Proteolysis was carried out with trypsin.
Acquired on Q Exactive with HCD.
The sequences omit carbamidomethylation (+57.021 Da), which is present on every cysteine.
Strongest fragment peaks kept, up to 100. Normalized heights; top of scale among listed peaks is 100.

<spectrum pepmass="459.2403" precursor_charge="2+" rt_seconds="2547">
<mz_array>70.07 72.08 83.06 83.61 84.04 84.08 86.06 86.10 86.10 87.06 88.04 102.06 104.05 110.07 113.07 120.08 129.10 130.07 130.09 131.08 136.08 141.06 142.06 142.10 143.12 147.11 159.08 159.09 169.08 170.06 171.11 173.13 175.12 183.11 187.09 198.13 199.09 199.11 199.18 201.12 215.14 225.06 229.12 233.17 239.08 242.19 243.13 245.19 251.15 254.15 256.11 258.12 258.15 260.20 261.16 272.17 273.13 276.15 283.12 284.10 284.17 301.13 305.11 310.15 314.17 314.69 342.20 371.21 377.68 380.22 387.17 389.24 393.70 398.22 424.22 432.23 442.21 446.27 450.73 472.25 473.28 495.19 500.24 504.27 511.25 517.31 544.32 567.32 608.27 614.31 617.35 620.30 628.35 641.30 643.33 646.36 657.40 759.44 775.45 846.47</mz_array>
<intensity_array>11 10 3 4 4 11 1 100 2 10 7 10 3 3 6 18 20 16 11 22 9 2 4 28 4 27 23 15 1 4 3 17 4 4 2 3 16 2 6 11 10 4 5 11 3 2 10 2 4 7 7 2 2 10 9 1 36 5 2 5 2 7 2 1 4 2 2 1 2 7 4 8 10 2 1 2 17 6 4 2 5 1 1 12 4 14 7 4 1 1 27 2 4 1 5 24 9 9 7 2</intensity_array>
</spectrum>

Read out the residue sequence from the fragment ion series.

The precursor ion (m/z 459.2403, charge 2+) has a neutral mass of 916.466 Da.

In the y series, reading runs from the C-terminus and begins at water plus a proton (19.018):
y1 147.11: +128.09 = K
y2 276.15: +129.04 = E
y3 389.24: +113.09 = L/I
y4 504.27: +115.03 = D
y5 617.35: +113.08 = L/I
Between the last y ion and the whole peptide (MH+): 300.12 = tentatively H + Y, or N + W, order unknown

From these steps alone: [300.12]LDLEK. Leu and Ile weigh the same, so both are written L.

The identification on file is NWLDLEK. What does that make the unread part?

The gap of 300.12 is NW, calculated 300.122.
Its calculated mass is 916.465 Da, and the precursor gives 916.466.

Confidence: almost certain, 99%
Interpreted peaks:
immonium E-H2O	84.04
immonium K-NH3	84.08
immonium L/I	86.10
a1	87.06
immonium D	88.04
immonium E	102.06
y1-H2O	129.10
y1-NH3	130.09
y1	147.11
immonium W	159.09
y2-H2O	258.15
a2	273.13
y2	276.15
b2-H2O	283.12
b2-NH3	284.10
b2	301.13
int LDL	342.20
y3	389.24
y6-NH3^2	393.70
prec-NH3^2	450.73
y4	504.27
y5	617.35
Probably mixed in: ASLEAWLK [z=2] - b2 159.08, y2 260.20, y3 446.27, y4 517.31, y5 646.36, y6 759.44, y7 846.47